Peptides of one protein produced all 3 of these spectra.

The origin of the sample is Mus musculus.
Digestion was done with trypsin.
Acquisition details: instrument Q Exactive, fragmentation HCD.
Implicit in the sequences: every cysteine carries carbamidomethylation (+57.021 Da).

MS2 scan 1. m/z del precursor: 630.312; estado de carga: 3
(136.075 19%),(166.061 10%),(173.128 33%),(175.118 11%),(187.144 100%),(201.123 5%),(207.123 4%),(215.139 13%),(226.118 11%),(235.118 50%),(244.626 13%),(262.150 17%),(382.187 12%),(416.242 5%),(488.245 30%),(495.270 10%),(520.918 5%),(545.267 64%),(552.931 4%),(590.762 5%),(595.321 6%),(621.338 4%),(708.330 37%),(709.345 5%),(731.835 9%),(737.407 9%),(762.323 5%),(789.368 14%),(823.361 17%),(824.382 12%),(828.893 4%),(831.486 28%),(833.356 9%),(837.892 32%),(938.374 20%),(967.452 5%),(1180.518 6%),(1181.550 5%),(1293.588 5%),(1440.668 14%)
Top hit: TLPHFIK(gg)DDYGPESR
Chance of being right: 0.99
Other candidates: nothing close
Interpreted peaks:
- 187.144: a2
- 545.267: y5
- 235.118: int(PH)
- 708.330: y6
- 837.892: y13(2+)
- 488.245: y4
- 938.374: y8
- 136.075: Y immonium
- 823.361: y7
- 262.150: y2
- 1440.668: y11
- 789.368: y12(2+)
- 244.626: y4(2+)
- 215.139: b2
- 382.187: int(PHF)
- 175.118: y1
- 495.270: int(LPHF)
- 737.407: int(PHFIK(gg))
- 1180.518: y9
- 1293.588: y10
- 590.762: y9(2+)
- 207.123: int(PH-CO)
- 828.893: y13-H2O(2+)

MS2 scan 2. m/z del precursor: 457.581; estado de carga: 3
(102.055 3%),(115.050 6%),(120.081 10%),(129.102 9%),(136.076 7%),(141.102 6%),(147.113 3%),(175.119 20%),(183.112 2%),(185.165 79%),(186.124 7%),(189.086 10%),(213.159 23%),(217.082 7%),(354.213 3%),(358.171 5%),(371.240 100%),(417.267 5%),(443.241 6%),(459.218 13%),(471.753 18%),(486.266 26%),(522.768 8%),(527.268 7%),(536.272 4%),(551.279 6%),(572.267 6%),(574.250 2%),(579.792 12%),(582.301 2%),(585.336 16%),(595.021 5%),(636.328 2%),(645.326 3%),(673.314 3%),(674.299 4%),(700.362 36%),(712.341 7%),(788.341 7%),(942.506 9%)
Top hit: VLSEK(gg)DVDPVR
Chance of being right: 0.99
Other candidates: nothing close
Interpreted peaks:
- 371.240: y3
- 185.165: a2
- 700.362: y6
- 486.266: y4
- 213.159: b2
- 175.119: y1
- 471.753: y7(2+)
- 585.336: y5
- 459.218: int(SEK(gg))
- 579.792: y9(2+)
- 189.086: int(SE-CO)
- 942.506: y7
- 217.082: int(SE)
- 186.124: y3(2+)
- 527.268: y8-H2O(2+)
- 443.241: b7(2+)
- 572.267: int(K(gg)DVD)
- 358.171: int(K(gg)D)
- 536.272: y8(2+)
- 354.213: y3-NH3
- 102.055: E immonium
- 574.250: int(SEK(gg)D)
- 636.328: y10(2+)

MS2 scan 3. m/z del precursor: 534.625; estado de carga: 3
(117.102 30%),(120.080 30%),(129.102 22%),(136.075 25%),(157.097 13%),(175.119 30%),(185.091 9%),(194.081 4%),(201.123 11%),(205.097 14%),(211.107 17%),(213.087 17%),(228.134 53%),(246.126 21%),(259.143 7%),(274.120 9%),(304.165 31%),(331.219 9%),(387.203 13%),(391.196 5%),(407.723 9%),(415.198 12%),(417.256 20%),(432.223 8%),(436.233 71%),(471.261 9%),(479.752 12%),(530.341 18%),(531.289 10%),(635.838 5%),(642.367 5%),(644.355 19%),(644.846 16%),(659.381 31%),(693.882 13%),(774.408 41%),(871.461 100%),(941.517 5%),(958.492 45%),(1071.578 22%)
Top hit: VQFGVLSPDELK(gg)R
Chance of being right: 0.99
Other candidates: nothing close
Interpreted peaks:
- 871.461: y6
- 436.233: y6(2+)
- 228.134: b2
- 958.492: y7
- 774.408: y5
- 659.381: y4
- 304.165: int(FGV)
- 175.119: y1
- 120.080: F immonium
- 1071.578: y8
- 129.102: int(GV-CO)
- 417.256: y2
- 530.341: y3
- 211.107: b2-NH3
- 213.087: int(PD)
- 205.097: int(FG)
- 157.097: int(GV)
- 479.752: y7(2+)
- 415.198: b4-NH3
- 201.123: int(LS)
- 531.289: b5
- 185.091: int(SP)
- 432.223: b4

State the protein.
DNA-directed RNA polymerase II subunit RPB1 (Polr2a, P08775).